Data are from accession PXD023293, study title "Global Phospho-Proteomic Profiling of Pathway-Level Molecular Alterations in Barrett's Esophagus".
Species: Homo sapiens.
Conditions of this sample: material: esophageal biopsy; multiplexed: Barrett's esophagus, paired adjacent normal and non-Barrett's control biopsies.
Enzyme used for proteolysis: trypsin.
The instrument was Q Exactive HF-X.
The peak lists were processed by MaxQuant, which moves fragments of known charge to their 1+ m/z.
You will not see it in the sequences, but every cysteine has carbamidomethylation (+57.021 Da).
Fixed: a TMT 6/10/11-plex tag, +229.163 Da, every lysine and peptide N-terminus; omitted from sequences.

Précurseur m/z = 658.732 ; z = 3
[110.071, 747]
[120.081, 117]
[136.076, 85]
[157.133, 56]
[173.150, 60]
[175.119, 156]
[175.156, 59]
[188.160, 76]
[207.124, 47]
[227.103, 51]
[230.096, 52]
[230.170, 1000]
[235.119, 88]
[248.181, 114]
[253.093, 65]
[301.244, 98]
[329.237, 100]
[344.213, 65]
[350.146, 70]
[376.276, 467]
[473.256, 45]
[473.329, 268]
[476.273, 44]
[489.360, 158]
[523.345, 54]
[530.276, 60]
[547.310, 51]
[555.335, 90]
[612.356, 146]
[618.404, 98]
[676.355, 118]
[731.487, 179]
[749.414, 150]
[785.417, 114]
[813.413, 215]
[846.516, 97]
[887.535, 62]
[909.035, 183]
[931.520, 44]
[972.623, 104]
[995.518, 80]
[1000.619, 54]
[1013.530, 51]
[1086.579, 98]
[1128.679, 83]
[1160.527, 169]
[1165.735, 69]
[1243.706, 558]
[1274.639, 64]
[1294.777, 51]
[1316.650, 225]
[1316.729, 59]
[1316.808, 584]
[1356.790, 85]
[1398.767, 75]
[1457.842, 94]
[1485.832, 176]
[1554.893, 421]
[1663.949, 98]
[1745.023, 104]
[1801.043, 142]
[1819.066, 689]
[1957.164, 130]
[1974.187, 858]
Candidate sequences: {"NGEKLQDLELK": "99%"}
Theoretical neutral mass: 1973.1766 Da | Explained intensity: 39% | Bonds covered: 9 of 10 | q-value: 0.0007 | Protein: Vigilin (HDLBP, Q00341) | Location: 169-179 | Species: Homo sapiens | Measured neutral mass: 1973.174 Da
Peaks accounted for: 230.170 [cleaved tag] | 344.213 [b1] | 376.276 [y1] | 489.360 [y2] | 530.276 [b3] | 618.404 [y3] | 731.487 [y4] | 846.516 [y5] | 887.535 [b4] | 972.623 [a5] | 1000.619 [b5] | 1128.679 [b6] | 1243.706 [b7] | 1356.790 [b8] | 1457.842 [a9] | 1485.832 [b9] | 1974.187 [precursor]